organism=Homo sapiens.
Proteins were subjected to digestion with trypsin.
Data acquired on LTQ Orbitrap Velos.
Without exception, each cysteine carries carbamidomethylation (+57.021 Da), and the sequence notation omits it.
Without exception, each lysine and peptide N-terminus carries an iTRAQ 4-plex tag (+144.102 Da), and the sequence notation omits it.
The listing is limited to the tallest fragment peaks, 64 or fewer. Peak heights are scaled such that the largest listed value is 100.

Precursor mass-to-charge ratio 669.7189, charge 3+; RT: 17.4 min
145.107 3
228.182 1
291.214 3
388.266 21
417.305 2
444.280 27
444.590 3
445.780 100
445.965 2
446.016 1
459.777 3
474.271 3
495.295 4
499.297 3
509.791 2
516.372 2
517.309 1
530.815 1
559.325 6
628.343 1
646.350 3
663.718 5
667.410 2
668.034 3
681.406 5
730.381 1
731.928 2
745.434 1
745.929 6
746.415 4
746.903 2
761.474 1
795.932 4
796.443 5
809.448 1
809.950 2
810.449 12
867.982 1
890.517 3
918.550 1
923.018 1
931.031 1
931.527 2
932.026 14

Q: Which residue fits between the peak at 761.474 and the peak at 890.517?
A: A difference of 129.043 is observed; it matches glutamate (E), residue mass 129.043.

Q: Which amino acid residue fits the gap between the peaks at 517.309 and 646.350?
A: The spacing of 129.041 matches glutamate (E), whose residue mass is 129.043.

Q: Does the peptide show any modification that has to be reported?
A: No, none to report.

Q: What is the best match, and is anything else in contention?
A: {"KVSSAEGAAKEEPK": "confident, 99%"}

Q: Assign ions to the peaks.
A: 388.27 y(2), 810.45 b(12) 2+, 559.33 y(8) 2+, 745.93 b(11) 2+, 663.72 prec-H2O 3+, 681.41 b(10) 2+, 796.44 y(13) 2+ M+1, 795.93 y(13) 2+, 495.30 y(6) 2+, 499.30 y(3)-H2O, 474.27 b(7) 2+, 291.21 y(1), 646.35 y(4), 890.52 b(6), 459.78 y(5) 2+, 145.11 cleaved tag, 516.37 b(2), 509.79 b(8) 2+, 417.31 b(1), 628.34 y(4)-H2O, 918.55 y(5), 530.82 y(7) 2+, 761.47 b(5), 517.31 y(3)

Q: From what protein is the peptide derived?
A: Non-histone chromosomal protein HMG-14 (HMGN1, P05114), residues 5 to 18.